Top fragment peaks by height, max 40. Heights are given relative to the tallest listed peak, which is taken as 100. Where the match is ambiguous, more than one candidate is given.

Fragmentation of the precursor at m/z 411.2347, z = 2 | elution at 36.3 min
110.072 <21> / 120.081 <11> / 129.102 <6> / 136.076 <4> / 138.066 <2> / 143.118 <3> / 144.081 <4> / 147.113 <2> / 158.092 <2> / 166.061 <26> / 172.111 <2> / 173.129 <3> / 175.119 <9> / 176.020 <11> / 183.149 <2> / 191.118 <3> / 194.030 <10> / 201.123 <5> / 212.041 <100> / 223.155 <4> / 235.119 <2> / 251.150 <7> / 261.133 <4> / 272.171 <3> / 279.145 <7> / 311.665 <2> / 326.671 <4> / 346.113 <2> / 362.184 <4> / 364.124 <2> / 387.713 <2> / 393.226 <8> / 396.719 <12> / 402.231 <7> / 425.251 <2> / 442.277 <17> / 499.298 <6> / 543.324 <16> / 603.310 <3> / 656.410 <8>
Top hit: (fo)-HLTPLGR
Estimated probability: 90%
Competing matches: none found
PTMs: formylation on the N-terminus | Chemical formula: C36H60N12O10 | Error: -0.8 ppm | Intensity explained: 38% | Cleavages seen: 4 of 6 | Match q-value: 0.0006 | Stretches of unproven order: P4-G6
Fragment assignments:
175.119 → y1
442.277 → y4
543.324 → y5
656.410 → y6
166.061 → b1
279.145 → b2
158.092 → y1-NH3
425.251 → y4-NH3
261.133 → b2-H2O
362.184 → b3-H2O
138.066 → a1
251.150 → a2
402.231 → p-H2O++
110.072 → imm(H)

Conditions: Species in the dataset: Mus musculus and Rattus norvegicus. Digestion enzyme: trypsin.